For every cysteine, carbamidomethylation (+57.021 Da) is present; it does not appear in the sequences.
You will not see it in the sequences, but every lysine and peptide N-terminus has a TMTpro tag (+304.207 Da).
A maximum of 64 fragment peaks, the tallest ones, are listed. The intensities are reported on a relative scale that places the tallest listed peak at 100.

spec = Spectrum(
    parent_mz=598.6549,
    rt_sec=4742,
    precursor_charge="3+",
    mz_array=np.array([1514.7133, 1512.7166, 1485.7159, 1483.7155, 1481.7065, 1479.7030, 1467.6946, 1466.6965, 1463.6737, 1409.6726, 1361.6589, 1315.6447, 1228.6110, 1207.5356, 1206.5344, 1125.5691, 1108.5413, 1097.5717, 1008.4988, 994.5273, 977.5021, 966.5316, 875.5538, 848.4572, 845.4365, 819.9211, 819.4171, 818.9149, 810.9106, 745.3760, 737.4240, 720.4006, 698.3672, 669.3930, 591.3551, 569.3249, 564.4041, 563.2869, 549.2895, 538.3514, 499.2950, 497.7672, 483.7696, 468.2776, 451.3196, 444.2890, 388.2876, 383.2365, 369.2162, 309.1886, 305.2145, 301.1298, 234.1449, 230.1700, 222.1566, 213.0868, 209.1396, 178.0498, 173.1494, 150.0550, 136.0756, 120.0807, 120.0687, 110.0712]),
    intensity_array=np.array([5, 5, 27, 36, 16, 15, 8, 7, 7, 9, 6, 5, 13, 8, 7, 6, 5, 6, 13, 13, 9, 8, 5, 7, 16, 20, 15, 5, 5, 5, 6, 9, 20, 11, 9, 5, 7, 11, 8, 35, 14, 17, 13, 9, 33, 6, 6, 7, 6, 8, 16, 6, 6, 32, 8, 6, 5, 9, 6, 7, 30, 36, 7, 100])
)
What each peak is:
ion	m/z
F immonium	120.0807
intact tag	305.2145
b3^2	369.2162
y1	451.3196
b5^2	497.7672
y2	538.3514
b6^2	563.2869
b2-NH3	591.3551
y3	669.3930
b3-NH3	720.4006
b3	737.4240
b4-NH3	848.4572
a5	966.5316
b5-NH3	977.5021
b5	994.5273
a6	1097.5717
b6-NH3	1108.5413
b6	1125.5691
y8-H2O	1315.6447
Plausible peptides:
1. RFEQEMMSK 0.99
Chemical formula: C65[13C]14H130N16[15N]4O22S2
Monoisotopic mass: 1792.9461 Da
Bond coverage: 5 of 8
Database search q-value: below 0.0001
Source protein: STE20-like serine/threonine-protein kinase (SLK, Q9H2G2)
Precursor neutral mass: 1792.943 Da
Residues the ladder does not order: R1-E3, Q4-E5

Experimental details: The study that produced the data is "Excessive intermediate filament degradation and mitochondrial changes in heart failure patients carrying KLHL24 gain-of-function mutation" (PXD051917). Organism(s): Homo sapiens. Cardiomyocytes were lysed in SDS, reduced, alkylated, digested with trypsin, labelled with TMTpro, pooled and split into 20 high-pH fractions. FFPE heart tissue was digested label-free. Both were run on nanoLC C18 with Orbitrap Exploris 480 DDA. Digest: trypsin. Instrument and fragmentation method: Orbitrap Exploris 480, HCD.